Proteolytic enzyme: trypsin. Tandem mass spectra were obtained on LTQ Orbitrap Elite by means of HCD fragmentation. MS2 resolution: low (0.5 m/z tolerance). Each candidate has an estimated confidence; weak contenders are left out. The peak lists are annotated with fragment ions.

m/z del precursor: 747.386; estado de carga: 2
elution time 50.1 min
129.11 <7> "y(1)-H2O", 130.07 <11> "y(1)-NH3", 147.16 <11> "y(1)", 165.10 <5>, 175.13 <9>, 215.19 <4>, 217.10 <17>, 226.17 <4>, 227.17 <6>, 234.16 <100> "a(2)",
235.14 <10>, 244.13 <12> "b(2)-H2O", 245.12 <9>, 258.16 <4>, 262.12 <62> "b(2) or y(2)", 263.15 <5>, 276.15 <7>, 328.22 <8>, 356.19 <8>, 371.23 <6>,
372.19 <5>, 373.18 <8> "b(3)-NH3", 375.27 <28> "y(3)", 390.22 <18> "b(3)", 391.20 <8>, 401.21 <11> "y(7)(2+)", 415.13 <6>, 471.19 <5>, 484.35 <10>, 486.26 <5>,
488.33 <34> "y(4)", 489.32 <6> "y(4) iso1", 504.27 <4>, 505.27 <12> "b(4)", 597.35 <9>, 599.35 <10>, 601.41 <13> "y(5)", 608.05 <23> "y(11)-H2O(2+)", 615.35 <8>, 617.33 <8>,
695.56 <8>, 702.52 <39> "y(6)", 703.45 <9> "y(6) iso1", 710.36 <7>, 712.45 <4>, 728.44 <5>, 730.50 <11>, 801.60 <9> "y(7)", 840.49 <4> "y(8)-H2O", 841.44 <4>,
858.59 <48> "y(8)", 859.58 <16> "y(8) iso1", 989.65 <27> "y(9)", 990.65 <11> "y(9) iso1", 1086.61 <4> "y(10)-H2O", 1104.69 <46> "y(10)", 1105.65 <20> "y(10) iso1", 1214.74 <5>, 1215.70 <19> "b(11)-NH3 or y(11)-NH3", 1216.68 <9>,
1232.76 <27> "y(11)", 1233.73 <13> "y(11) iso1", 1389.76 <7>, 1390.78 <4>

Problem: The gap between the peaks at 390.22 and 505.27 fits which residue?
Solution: Observed difference: 115.05. Matching residue: aspartate (D). Residue mass: 115.03.

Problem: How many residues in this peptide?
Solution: Length: 13 residues.

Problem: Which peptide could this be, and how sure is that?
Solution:
1) NFQDMGVTLLIDK 0.99

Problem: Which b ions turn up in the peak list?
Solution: b3 and b4.

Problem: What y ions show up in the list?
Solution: y1, y3, y4, y5, y6, y7, y8, y9, y10 and y11.

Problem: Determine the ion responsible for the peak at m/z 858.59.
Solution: Assignment for m/z 858.59: y(8), i.e. the last 8 residues (GVTLLIDK), charge 1+.